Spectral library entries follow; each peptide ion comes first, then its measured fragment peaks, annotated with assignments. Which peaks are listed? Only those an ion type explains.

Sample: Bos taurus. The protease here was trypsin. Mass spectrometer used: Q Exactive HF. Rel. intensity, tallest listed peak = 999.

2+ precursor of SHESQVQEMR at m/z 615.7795
1. 225.098/999 [b2]
2. 1006.461/699 [y8]
3. 877.419/520 [y7]
4. 354.140/374 [b3]
5. 572.263/272 [y9^2]
6. 306.159/229 [y2]
7. 563.258/206 [y4]
8. 606.776/175 [prec-H2O^2]
9. 197.103/161 [a2]
10. 175.119/127 [y1]
11. 668.299/118 [b6]
12. 101.072/69 [imm Q]
13. 102.055/64 [imm E]
Match confidence: 99%